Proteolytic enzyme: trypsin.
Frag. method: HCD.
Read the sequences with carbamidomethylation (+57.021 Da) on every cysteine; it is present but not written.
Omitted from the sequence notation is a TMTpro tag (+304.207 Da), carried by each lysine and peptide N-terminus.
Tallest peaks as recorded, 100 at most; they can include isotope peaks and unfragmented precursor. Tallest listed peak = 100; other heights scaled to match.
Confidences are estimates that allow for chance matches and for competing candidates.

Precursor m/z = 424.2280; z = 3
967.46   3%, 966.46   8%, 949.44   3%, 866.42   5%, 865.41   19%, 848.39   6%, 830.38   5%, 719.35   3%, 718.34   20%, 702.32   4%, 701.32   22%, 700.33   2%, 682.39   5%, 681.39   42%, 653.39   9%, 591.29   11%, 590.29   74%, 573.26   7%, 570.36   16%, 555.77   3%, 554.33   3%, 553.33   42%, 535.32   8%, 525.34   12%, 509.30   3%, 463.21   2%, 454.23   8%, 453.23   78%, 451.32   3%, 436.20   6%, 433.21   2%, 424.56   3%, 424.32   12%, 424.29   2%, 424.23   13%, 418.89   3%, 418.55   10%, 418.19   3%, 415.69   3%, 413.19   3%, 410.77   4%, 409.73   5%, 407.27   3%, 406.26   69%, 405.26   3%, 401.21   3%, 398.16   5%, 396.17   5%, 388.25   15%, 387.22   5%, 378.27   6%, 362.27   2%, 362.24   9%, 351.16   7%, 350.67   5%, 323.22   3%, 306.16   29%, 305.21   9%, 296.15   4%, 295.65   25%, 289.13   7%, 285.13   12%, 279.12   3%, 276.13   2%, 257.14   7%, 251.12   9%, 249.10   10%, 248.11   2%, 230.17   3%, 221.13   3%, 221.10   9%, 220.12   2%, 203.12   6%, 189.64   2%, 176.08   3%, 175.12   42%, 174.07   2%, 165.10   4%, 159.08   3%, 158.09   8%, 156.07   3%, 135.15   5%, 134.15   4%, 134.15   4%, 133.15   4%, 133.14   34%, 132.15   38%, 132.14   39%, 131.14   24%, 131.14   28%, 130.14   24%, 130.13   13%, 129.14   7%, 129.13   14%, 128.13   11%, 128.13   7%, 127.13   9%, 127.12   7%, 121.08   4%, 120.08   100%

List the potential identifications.
TFQHFMR
Confidence: very strong

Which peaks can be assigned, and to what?
120.08  Imm-F
121.08  Imm-F+i
127.12  reporter
127.13  reporter
128.13  reporter
128.13  reporter
129.13  reporter
129.14  reporter
130.13  reporter
130.14  reporter
131.14  reporter
131.14  reporter
132.14  reporter
132.15  reporter
133.14  reporter
133.15  reporter
134.15  reporter
134.15  reporter
135.15  reporter
158.09  y1-NH3
175.12  y1
251.12  int. FM-CO
257.14  int. HF-CO
276.13  int. FQ
279.12  int. FM
285.13  int. HF
289.13  y2-NH3
295.65  y4^2
296.15  y4^2+i
305.21  intact tag
306.16  y2
351.16  y5-NH3^2
378.27  a1
401.21  b4-NH3^2
406.26  b1
407.27  b1+i
409.73  b4^2
413.19  int. FQH
418.55  parent-NH3^3
418.89  parent-NH3^3+i
424.23  parent^3
424.56  parent^3+i
433.21  y6^2
436.20  y3-NH3
453.23  y3
454.23  y3+i
525.34  a2
535.32  b2-H2O
553.33  b2
554.33  b2+i
573.26  y4-NH3
590.29  y4
591.29  y4+i
653.39  a3
681.39  b3
682.39  b3+i
701.32  y5-NH3
702.32  y5-NH3+i
718.34  y5
719.35  y5+i
848.39  y6-NH3
865.41  y6
866.42  y6+i